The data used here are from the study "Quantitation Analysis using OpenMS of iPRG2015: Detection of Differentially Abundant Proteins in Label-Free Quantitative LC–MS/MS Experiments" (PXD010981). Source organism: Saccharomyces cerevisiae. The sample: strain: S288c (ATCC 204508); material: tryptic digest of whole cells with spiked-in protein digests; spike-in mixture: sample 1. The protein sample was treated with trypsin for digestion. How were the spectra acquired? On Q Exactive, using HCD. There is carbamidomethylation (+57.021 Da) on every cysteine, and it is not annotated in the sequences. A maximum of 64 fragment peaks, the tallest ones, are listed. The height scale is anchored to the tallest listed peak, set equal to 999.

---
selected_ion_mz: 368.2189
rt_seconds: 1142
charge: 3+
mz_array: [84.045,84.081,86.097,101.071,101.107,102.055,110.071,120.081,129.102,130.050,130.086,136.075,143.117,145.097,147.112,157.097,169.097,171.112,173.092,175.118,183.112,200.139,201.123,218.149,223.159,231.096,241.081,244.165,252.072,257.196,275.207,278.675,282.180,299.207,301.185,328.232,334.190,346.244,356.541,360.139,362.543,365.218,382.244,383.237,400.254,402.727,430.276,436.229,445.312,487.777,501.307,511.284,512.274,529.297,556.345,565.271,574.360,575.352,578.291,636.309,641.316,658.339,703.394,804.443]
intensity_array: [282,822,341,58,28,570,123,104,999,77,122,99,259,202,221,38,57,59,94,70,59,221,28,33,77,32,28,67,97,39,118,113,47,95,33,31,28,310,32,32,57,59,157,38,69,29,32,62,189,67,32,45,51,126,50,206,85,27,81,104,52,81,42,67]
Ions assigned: y1-H2O 129.102; immonium K-NH3 84.081; immonium E 102.055; immonium L/I 86.097; y3 346.244; immonium E-H2O 84.045; y1 147.112; y4 445.312; b4-H2O 382.244; b5 529.297; y1-NH3 130.086; y2 275.207; y5-H2O^2 278.675; b3 299.207; y5 574.360; b6 658.339; y4^2 223.159; b4 400.254; y9^2 487.777; y7 804.443; b2-NH3 169.097; prec-NH3^3 362.543; b6-NH3 641.316; b5-NH3 512.274; y5-H2O 556.345; b3-NH3 282.180; b5-H2O 511.284; y6 703.394; y2-H2O 257.196; TEE internal 360.139; y3-H2O 328.232; y7^2 402.727; a1 101.107
First choice: KGITEEVAKK (confidence 99%)
Modified residues: none | Elemental formula: C48H87N13O16 | Monoisotopic mass: 1101.6394 Da | Precursor error: -4.1 ppm | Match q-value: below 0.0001 | Observed mass: 1101.635 Da | Residues whose order the peaks leave open: G2-I3